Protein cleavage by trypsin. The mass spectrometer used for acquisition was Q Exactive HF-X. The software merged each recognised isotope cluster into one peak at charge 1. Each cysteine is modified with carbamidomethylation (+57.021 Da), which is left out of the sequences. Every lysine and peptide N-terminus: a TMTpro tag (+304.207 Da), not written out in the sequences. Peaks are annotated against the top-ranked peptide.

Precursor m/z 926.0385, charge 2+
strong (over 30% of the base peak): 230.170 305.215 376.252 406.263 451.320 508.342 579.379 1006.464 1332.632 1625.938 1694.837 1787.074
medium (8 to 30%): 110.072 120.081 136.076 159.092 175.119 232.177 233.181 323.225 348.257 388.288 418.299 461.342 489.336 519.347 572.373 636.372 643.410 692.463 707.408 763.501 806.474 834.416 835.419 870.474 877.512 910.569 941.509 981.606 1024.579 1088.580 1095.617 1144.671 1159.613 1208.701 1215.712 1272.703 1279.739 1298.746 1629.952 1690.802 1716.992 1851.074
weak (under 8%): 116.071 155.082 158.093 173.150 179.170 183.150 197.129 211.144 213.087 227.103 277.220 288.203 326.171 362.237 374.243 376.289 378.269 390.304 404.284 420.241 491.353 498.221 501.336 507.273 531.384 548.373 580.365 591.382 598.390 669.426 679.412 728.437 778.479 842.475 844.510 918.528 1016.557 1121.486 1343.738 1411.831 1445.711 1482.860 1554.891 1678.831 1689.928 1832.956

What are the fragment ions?
y1 (451.320) | y2 (508.342) | y3 (579.379) | y4 (692.463) | y5 (763.501) | y6 (910.569) | y7 (981.606) | y8 (1144.671) | y9 (1215.712) | b1 (376.252) | b2 (489.336) | b3 (636.372) | b4 (707.408) | b5 (870.474) | b6 (941.509) | b7 (1088.580) | b8 (1159.613) | b9 (1272.703) | b10 (1343.738) | y10-CH4SO (1298.746) | y11-CH4SO (1411.831) | b3-CH4SO (572.373) | b4-CH4SO (643.410) | b5-CH4SO (806.474) | b6-CH4SO (877.512) | b7-CH4SO (1024.579) | b8-CH4SO (1095.617) | b9-CH4SO (1208.701) | b10-CH4SO (1279.739) | a1 (348.257) | a2 (461.342) | a4 (679.412) | a5 (842.475) | precursor (1851.074) | Imm-F (120.081) | Imm-Y (136.076) | cleaved tag (305.215)

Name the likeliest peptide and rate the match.
1. ALM[Oxidation]AYAFALAGK: secure

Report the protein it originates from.
Alpha-2-macroglobulin-like (LOC103048567, A0A9F5J193), residues 1228 to 1239; it is shared, with other genes numbering 1.